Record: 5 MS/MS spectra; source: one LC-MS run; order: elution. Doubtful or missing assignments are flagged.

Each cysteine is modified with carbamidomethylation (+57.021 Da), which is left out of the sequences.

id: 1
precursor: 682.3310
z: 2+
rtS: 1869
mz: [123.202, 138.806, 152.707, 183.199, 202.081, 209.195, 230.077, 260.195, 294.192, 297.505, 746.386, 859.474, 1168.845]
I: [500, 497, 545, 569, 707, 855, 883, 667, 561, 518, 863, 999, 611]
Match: DNSGMIDKNELK - 55%
Marked peaks: 260.195 is y2; 859.474 is y7; 230.077 is b2; 202.081 is a2

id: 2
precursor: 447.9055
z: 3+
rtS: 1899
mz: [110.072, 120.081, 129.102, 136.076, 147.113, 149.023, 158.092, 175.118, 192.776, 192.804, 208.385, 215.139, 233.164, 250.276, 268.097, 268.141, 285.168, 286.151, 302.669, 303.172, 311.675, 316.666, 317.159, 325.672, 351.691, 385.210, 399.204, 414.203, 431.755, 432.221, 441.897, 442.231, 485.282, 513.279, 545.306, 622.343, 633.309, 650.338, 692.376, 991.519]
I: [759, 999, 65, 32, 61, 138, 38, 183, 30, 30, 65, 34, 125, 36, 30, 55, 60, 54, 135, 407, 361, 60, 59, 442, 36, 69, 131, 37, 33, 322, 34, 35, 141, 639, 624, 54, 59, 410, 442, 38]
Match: QRVEHFLEQR - 99%
Mass error: -0.2 ppm
Backbone bonds with an ion: 6 of 9
Species: Homo sapiens
Marked peaks: 175.118 is y1; 432.221 is y3; 545.306 is y4; 692.376 is y5; 285.168 is b2; 513.279 is b4; 650.338 is b5; 325.672 is b5^2; 399.204 is b6^2; 158.092 is y1-17; 286.151 is y2-17; 414.203 is y3-18; 268.141 is b2-17; 633.309 is b5-17; 316.666 is b5-18^2; 317.159 is b5-17^2; 485.282 is a4; 622.343 is a5; 441.897 is p-18^3; 442.231 is p-17^3; 110.072 is imm(H); 120.081 is imm(F)

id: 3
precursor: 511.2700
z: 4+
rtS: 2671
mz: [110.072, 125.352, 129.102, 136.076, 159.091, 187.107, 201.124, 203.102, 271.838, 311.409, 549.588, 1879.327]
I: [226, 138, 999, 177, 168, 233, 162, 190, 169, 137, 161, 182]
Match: none found

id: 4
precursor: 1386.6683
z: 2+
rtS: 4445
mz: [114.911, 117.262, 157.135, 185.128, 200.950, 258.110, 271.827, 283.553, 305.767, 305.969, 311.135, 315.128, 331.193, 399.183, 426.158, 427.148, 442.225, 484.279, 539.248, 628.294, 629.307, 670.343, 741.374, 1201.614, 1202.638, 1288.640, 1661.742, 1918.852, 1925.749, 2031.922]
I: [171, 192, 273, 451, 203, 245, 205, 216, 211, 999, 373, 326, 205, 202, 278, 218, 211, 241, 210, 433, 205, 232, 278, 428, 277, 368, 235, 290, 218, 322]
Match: AIEQADLLQEEDESPRSVLEEMGLA - 90%
Mass error: +1.8 ppm
Backbone bonds with an ion: 8 of 24
Species: Homo sapiens
Marked peaks: 1201.614 is y11; 1288.640 is y12; 1661.742 is y15; 1918.852 is y17; 2031.922 is y18; 185.128 is b2; 442.225 is b4; 628.294 is b6; 741.374 is b7; 157.135 is a2; 315.128 is QAD internal

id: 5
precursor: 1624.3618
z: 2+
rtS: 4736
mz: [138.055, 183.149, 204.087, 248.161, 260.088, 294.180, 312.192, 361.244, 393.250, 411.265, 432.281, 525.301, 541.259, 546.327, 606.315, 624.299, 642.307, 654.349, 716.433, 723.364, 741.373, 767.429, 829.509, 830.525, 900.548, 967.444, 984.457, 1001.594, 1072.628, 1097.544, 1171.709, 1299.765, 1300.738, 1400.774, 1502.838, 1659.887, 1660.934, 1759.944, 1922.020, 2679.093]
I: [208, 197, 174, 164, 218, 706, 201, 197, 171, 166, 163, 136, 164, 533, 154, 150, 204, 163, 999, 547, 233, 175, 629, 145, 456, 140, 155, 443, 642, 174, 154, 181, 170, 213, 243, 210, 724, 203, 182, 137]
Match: SGDAPLTVNELGTAYVSATTGAVATALGLNALTK - 99%
Mass error: +3.3 ppm
Backbone bonds with an ion: 17 of 33
Species: Homo sapiens
Marked peaks: 248.161 is y2; 361.244 is y3; 432.281 is y4; 546.327 is y5; 716.433 is y7; 829.509 is y8; 900.548 is y9; 1001.594 is y10; 1072.628 is y11; 1171.709 is y12; 1299.765 is y14; 260.088 is b3; 541.259 is b6; 642.307 is b7; 741.373 is b8; 984.457 is b10; 1097.544 is b11; 624.299 is b7-18; 723.364 is b8-18; 967.444 is b10-17; 294.180 is PLT-18 internal; 312.192 is PLT internal; 525.301 is PLTVN internal; 654.349 is PLTVNE internal

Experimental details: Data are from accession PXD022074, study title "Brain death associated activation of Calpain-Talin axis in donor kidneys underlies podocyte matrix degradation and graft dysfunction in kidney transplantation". The sample material stems from Homo sapiens. Conditions of this sample: run type: fraction series; material: kidney cortex biopsy, pooled; fraction: gel slice 21. The digest was prepared with trypsin. MS used: Q Exactive HF.